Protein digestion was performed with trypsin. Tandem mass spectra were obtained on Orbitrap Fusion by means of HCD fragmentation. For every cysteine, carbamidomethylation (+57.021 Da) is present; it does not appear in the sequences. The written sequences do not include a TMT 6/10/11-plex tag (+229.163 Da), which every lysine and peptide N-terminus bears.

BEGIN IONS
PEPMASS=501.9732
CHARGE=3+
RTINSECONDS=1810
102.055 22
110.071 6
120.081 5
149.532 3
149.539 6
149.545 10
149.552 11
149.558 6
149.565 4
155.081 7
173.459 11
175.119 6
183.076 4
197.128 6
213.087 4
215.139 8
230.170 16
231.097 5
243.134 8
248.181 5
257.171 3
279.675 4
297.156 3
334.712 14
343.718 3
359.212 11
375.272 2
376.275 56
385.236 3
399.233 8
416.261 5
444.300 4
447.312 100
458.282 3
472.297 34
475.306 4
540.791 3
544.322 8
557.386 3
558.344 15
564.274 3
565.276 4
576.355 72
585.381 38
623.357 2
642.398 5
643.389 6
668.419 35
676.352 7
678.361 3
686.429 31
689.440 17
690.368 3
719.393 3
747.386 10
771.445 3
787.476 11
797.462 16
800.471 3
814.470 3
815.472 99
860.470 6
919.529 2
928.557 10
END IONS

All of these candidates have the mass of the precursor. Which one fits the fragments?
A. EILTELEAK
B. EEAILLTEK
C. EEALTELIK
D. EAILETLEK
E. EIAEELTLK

EILTELEAK, listed as A.

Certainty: 99%
Assignments: [(447.312, "y2"), (815.472, "b5"), (576.355, "y3"), (376.275, "y1"), (585.381, "b3"), (668.419, "b4-18"), (472.297, "b2"), (686.429, "b4"), (102.055, "imm. E"), (689.440, "y4"), (797.462, "b5-18"), (230.170, "intact tag"), (558.344, "y3-18"), (359.212, "b1"), (787.476, "a5"), (928.557, "b6"), (243.134, "internal EL"), (215.139, "internal LT"), (197.128, "internal LT-18"), (231.097, "internal TE"), (444.300, "a2"), (213.087, "internal TE-18"), (279.675, "y3-18(2+)"), (800.471, "y5-18"), (557.386, "a3"), (919.529, "y6")]